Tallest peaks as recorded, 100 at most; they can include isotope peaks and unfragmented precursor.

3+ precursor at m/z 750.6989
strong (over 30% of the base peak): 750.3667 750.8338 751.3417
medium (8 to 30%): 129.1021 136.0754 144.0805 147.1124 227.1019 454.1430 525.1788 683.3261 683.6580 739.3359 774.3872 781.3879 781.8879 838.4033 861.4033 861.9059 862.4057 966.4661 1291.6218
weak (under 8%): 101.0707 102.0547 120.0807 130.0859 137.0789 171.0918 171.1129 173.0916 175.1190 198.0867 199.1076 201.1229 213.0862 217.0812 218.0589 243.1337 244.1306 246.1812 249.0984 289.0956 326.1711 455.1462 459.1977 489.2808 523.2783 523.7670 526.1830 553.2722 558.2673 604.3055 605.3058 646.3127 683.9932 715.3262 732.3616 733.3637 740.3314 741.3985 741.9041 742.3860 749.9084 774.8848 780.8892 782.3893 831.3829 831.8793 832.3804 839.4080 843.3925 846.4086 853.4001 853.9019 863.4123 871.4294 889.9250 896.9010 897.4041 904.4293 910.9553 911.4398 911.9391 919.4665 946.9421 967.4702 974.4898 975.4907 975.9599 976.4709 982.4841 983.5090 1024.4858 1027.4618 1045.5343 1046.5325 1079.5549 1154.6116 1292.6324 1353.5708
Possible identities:
  GC[Carbamidomethyl]AVAVSSLNPDIQVGENYTR | 99%
Modified residues: carbamidomethylation on C2 | Monoisotopic mass: 2249.0746 Da | Mass error: +0.1 ppm | Intensity explained: 17% | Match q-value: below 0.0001 | Precursor neutral mass: 2249.075 Da
What each peak is: Y immonium = 136.0754, y6 = 739.3359, y7 = 838.4033, y8 = 966.4661, y11 = 1291.6218, b3 = 289.0956, internal-PDI = 326.1711, y1 = 175.1190, y8 isotope = 967.4702, y11 isotope = 1292.6324, y7 isotope = 839.4080, y11++ = 646.3127, Q immonium = 101.0707, b2 = 218.0589, Y immonium isotope = 137.0789, b5 = 459.1977, y9 = 1079.5549, y4 = 553.2722, E immonium = 102.0547, b6 = 558.2673

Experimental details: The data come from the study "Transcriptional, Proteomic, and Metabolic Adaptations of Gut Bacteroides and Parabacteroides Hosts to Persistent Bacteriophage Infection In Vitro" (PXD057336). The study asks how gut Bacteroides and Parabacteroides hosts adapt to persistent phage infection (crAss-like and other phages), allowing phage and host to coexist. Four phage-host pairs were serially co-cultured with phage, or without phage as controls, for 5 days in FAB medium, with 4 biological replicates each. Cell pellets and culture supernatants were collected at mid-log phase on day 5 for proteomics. The protease here was trypsin. Fragmentation: HCD; instrument: Orbitrap Exploris 480.